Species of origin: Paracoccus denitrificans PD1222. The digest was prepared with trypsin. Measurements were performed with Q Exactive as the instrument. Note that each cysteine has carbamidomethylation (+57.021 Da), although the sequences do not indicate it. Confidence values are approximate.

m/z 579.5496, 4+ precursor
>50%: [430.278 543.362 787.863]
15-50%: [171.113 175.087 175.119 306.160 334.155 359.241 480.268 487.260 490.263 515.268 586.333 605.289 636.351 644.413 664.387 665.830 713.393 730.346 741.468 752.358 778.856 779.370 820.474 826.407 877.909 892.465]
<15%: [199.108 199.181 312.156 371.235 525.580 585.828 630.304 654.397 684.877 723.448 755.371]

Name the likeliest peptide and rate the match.
ERQEHVLHTEAEDPTLAALR - confident

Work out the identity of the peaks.
PT-CO internal at 171.113 | y(1) at 175.119 | PT internal at 199.108 | y(3) at 359.241 | y(7) 2+ at 371.235 | y(4) at 430.278 | b(8) 2+ at 515.268 | b(13) 3+ at 525.580 | y(5) at 543.362 | b(10) 2+ at 630.304 | y(6) at 644.413 | b(11) 2+ at 665.830 | y(7)-H2O at 723.448 | b(12) 2+ at 730.346 | y(7) at 741.468 | b(13)-H2O 2+ at 778.856 | b(6) at 779.370 | b(13) 2+ at 787.863 | b(15)-H2O 2+ at 877.909 | b(7) at 892.465

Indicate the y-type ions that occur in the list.
y1, y3, y4, y5, y6 and y7.

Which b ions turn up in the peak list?
b6, b7, b8, b10, b11, b12 and b13.

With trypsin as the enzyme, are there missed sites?
Cleavage did not occur after R2; the total is 1.